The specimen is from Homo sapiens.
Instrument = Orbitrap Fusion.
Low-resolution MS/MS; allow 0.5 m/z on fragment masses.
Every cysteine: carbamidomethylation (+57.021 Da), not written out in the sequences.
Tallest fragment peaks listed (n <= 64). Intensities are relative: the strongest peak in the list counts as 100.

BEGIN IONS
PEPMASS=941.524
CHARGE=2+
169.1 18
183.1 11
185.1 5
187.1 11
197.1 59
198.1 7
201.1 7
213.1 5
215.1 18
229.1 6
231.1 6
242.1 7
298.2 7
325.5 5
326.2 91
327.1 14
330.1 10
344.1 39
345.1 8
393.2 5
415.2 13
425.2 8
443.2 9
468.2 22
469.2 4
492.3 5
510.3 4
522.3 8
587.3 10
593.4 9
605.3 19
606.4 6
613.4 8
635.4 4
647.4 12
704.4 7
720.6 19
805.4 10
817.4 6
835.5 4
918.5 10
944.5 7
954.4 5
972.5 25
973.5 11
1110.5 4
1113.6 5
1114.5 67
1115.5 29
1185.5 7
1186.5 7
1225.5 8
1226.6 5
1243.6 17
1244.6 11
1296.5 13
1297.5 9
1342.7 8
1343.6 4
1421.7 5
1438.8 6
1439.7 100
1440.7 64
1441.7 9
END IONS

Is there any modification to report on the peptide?
Yes. To report: a heavy SILAC label on K17.

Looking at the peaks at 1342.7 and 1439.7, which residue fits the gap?
With a residue mass of 97.1, proline (P) matches the gap of 97.0.

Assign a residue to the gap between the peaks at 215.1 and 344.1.
The gap is 129.0, which matches glutamate (E), residue mass 129.0.

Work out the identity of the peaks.
242.1 is y2, 468.2 is y4, 605.3 is y5, 704.4 is y6, 805.4 is y7, 918.5 is y8, 1114.5 is y10, 1243.6 is y11, 1342.7 is y12, 1439.7 is y13, 720.6 is y13^2, 215.1 is b2, 344.1 is b3, 443.2 is b4, 587.3 is y5-18, 1225.5 is y11-18, 613.4 is y11-18^2, 1421.7 is y13-18, 197.1 is b2-18, 326.2 is b3-18, 425.2 is b4-18, 522.3 is b5-18, 187.1 is a2, 415.2 is a4, 469.2 is y4 13C, 606.4 is y5 13C, 1115.5 is y10 13C, 1244.6 is y11 13C, 1343.6 is y12 13C, 1440.7 is y13 13C

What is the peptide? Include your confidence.
1) LTEVPVEPVLTVHPESK(+8) - 99%

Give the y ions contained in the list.
y2, y4, y5, y6, y7, y8, y10, y11, y12 and y13.

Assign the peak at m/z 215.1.
You are looking at b2 at m/z 215.1, which corresponds to the first 2 residues (LT), charge 1+.

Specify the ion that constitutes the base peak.
The peak at m/z 1439.7 is assigned to y13, which represents the last 13 residues (PVEPVLTVHPESK), charge 1+.